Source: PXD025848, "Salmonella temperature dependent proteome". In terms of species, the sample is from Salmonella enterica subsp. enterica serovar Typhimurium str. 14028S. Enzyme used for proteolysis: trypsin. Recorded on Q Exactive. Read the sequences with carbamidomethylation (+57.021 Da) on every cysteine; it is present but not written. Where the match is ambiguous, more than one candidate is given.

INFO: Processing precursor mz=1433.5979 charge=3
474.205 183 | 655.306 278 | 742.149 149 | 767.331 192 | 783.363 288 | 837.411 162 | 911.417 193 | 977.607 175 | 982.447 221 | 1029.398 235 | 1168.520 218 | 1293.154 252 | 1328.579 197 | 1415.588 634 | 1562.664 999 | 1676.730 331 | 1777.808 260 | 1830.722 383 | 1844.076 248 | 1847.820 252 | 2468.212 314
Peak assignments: {"655.31": "y6", "783.36": "y7 +Q", "911.42": "y8 +Q", "982.45": "y9 +A", "1168.52": "y11 +DA", "1328.58": "y12 +C", "1415.59": "y13 +S", "1562.66": "y14 +F", "1847.82": "y17 +ATL", "767.33": "b7", "1029.40": "b9 +MM"}
Suggested sequence: DGEHQTVMMGWTGDNGDPDNFFATLFSCDAAQQGSNYSK 90%
Mods: only the fixed ones; Theoretical neutral mass: 4297.7688 Da; Precursor mass error: +0.7 ppm; Matched intensity: 60%; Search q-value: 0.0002; Neutral mass: 4297.772 Da; Order taken from the database: D1-V7, G10-F22, A23-L25, D29-A30, G34-K39